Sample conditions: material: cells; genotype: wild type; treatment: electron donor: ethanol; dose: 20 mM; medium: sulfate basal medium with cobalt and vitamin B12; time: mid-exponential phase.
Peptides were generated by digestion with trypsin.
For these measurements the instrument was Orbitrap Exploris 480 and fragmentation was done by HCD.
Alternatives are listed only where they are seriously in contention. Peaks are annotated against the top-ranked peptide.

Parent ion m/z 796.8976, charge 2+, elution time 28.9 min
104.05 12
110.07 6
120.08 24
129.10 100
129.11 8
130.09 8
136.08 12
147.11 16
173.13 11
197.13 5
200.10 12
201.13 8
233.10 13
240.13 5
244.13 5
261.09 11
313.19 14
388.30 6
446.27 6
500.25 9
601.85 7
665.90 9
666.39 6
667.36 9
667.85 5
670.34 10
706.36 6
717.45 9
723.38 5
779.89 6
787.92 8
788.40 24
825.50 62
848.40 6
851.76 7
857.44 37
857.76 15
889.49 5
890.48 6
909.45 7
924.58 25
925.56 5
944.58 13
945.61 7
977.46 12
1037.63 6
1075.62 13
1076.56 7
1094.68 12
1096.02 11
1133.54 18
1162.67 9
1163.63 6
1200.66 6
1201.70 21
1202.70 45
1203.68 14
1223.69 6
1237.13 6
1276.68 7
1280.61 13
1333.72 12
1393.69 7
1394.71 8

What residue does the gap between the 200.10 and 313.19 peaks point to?
Subtraction gives 113.09, which matches the residue mass of leucine or isoleucine (L/I) (113.08).

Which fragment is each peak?
120.08 F immonium, 129.10 y1-H2O+, 130.09 y1-NH3+, 147.11 y1+, 200.10 b2+, 313.19 b3+, 446.27 y4+, 500.25 b5-NH3+, 788.40 precursor-NH3++, 848.40 y8+, 977.46 y9+, 1133.54 y11+, 1280.61 y12+, 1393.69 y13+

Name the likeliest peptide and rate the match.
QALFGVEDATDEGLK (very strong)

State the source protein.
Uncharacterized protein (C3Y92_20275, A0A4P6HTT8, Solidesulfovibrio carbinolicus), residues 302 to 316.